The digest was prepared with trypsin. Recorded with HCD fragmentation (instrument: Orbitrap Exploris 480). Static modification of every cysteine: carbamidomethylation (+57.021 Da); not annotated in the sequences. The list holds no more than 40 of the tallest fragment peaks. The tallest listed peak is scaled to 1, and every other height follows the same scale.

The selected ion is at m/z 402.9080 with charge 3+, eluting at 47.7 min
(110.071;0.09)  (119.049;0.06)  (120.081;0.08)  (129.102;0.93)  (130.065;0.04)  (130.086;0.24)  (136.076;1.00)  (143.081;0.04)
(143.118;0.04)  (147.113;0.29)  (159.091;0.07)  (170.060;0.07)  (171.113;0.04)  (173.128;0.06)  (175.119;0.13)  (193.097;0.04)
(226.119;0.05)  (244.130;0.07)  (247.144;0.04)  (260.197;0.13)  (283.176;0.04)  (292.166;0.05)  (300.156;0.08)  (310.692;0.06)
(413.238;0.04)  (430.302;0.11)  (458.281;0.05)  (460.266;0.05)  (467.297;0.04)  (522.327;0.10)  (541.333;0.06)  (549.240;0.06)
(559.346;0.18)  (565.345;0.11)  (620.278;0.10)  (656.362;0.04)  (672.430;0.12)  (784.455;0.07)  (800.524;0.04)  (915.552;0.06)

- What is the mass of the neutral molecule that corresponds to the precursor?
  1205.702 Da, found by subtracting 1.00728 from the m/z and multiplying the difference by 3.

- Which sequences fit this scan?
  YKDKIEGLLK (0.99)

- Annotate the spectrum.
  y1 147.113
y2 260.197
y4 430.302
y5 559.346
y6 672.430
y7 800.524
y8 915.552
y8^2+ 458.281
y9^2+ 522.327
b2 292.166
y1-H2O 129.102
y1-NH3 130.086
y5-H2O 541.333
GL-CO internal 143.118
GL internal 171.113
KD internal 244.130
IEG internal 300.156
IEGL internal 413.238
immonium Y 136.076

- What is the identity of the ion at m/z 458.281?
  For m/z 458.281, the assignment is y8^2+: the last 8 residues (DKIEGLLK), charge 2+.

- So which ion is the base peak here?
  You are looking at immonium Y at m/z 136.076, which corresponds to the immonium ion of tyrosine.

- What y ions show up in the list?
  y1, y2, y4, y5, y6, y7, y8 and y9.